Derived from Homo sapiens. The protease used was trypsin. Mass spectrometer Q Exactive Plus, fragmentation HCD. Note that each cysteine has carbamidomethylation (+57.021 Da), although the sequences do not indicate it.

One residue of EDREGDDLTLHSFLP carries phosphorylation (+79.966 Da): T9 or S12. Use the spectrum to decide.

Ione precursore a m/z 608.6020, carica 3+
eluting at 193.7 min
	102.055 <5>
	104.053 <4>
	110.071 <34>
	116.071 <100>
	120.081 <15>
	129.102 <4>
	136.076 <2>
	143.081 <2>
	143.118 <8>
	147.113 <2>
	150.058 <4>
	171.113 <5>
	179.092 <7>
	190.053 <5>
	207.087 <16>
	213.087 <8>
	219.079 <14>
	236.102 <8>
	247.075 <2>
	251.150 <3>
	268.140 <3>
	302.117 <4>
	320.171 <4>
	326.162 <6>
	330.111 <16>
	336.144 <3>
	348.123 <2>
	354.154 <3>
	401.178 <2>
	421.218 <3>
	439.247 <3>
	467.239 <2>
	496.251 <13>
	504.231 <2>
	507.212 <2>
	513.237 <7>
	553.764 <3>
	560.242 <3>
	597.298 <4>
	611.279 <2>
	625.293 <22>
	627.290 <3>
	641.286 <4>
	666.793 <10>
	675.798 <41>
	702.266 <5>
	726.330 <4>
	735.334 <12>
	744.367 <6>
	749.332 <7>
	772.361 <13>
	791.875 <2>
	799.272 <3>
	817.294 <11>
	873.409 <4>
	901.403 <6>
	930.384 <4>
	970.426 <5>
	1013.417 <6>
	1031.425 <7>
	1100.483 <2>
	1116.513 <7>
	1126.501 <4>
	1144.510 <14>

EDREGDDLTLHS(ph)FLP, with S12 as the site. Fits S12, not T9: b11^2 at 641.286, b9 at 1031.425 and b10 at 1144.510.

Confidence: very high
Peak labels: y1 116.071 | b3 401.178 | b6 702.266 | b7 817.294 | b8 930.384 | b9 1031.425 | b10 1144.510 | b11^2 641.286 | b9-H2O 1013.417 | b9-H2O^2 507.212 | b10-H2O 1126.501 | b12-H3PO4^2 675.798 | b13-H3PO4^2 749.332 | a1 102.055 | a10 1116.513 | internal-LH 251.150 | immonium H 110.071 | immonium F 120.081